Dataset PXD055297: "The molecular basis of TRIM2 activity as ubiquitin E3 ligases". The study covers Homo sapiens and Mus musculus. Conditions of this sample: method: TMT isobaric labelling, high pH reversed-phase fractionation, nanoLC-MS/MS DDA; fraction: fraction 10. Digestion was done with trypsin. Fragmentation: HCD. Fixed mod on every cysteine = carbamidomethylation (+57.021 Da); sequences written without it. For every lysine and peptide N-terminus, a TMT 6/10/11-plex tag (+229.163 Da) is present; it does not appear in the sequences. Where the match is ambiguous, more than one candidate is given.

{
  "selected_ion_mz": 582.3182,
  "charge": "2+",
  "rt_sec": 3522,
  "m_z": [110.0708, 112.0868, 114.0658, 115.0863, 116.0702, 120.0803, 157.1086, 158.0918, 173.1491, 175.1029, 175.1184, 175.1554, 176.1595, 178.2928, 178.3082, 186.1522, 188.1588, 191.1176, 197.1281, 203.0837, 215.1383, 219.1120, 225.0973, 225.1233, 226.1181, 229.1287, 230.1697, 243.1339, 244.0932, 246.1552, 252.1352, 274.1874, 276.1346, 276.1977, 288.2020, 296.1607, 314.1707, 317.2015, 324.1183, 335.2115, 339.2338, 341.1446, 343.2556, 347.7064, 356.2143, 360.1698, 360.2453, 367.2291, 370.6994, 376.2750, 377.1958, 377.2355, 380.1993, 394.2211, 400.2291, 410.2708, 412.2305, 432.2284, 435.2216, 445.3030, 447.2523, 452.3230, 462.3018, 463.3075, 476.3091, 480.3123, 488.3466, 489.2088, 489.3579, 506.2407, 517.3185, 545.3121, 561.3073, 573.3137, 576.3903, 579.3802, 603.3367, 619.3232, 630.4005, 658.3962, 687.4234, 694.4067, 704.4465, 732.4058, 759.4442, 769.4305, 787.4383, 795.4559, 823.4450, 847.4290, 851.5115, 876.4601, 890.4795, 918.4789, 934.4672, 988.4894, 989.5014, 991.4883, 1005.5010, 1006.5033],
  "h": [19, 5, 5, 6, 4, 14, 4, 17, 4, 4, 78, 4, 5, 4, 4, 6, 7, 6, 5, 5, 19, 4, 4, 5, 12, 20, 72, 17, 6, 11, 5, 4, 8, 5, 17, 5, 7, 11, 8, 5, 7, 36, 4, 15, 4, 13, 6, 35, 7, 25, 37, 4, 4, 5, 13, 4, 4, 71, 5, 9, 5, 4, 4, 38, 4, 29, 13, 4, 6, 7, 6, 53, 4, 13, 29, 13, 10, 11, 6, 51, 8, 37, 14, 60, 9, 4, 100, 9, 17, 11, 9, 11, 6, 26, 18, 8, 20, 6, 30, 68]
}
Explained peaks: 175.12 = y1 | 246.16 = y2 | 377.20 = y3 | 506.24 = y4 | 619.32 = y5 | 732.41 = y6 | 847.43 = y7 | 317.20 = b1 | 432.23 = b2 | 545.31 = b3 | 658.40 = b4 | 787.44 = b5 | 918.48 = b6 | 157.11 = y1-18 | 158.09 = y1-17 | 229.13 = y2-17 | 360.17 = y3-17 | 489.21 = y4-17 | 769.43 = b5-18 | 517.32 = a3 | 630.40 = a4 | 759.44 = a5 | 890.48 = a6 | 573.31 = precursor-18^2+ | 203.08 = internal MA | 215.14 = internal LE-28 | 225.12 = internal LE-18 | 243.13 = internal LE | 356.21 = internal LLE | 112.09 = immonium R-17 | 230.17 = intact tag
Rank 1: SDLLEMAR [0.99]
Theoretical neutral mass: 1162.6219 Da; Mass error: -0.0 ppm; Explained intensity: 49%; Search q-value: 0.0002; Observed mass: 1162.622 Da; Order not shown by the fragments: none